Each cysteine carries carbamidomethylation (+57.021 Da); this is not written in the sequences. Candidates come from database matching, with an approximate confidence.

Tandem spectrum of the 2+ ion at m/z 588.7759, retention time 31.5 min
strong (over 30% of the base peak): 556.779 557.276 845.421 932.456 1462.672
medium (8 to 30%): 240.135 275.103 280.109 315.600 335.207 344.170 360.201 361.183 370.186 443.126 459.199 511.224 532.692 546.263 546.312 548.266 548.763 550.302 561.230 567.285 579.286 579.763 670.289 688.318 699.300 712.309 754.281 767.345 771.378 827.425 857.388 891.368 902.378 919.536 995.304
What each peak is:
p-64^2+ 13C: 557.276
y7: 845.421
p-64^2+: 556.779
y8: 932.456
y5: 546.263
y7-18: 827.425
b6: 688.318
p-18^2+: 579.763
y3: 361.183
Plausible peptides:
- M(+15.99)PSIWGQGER | 0.99
Formula: C50H77N15O16S
Precursor error: -1.8 ppm
Backbone bonds with an ion: 5 of 9
Observed mass: 1175.537 Da
Order not fixed by the main ion series: M1-P2, I4-W5, G8-R10

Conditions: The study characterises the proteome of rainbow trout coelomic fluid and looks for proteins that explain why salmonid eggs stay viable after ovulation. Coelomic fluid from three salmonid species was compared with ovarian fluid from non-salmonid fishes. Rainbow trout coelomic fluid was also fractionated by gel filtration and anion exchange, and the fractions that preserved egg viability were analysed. Cleavage enzyme: trypsin. Spectrometer: timsTOF Pro.